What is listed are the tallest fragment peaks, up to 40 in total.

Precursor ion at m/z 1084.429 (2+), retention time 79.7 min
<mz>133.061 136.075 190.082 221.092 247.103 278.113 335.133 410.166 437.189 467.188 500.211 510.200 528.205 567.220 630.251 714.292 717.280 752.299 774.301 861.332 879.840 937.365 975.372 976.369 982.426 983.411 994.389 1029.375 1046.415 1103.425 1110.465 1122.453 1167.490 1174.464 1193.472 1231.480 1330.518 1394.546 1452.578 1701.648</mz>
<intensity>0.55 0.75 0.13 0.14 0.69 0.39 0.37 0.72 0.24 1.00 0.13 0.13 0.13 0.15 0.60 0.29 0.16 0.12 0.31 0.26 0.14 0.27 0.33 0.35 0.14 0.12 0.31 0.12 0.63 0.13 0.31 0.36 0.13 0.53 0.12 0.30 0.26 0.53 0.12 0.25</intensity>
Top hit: GGANHGGYM[Oxidation]NAGAGYGSYGYGGN - 0.99
Modifications: oxidation on M9
Formula: C91H122N28O33S
Theoretical neutral mass: 2166.8450 Da
Matched intensity: 90%
Bond coverage: 16 of 22
Species: Homo sapiens
Neutral mass: 2166.843 Da
Assigned peaks: y(5) 467.188, Y immonium 136.075, y(4) 410.166, y(3) 247.103, b(11) 1046.415, y(6) 630.251, y(1) 133.061, b(15) 1394.546, b(13) 1174.464, int GGY 278.113, int GYGG 335.133, y(12) 1122.453, y(10)-18 976.369, b(10) 975.372, y(10) 994.389, y(8) 774.301, b(13)-64 1110.465, b(14) 1231.480, b(8) 714.292, y(9) 937.365, b(9) 861.332, b(18) 1701.648, b(5) 437.189, y(7) 717.280, b(19)^2 879.840, int GY 221.092, y(2) 190.082, b(12) 1103.425, b(14)-64 1167.490, b(11)-17 1029.375, y(13) 1193.472

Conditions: This one is from Homo sapiens. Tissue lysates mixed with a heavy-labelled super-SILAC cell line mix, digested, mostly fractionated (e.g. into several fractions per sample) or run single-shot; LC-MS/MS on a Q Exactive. Peptides were fragmented with HCD.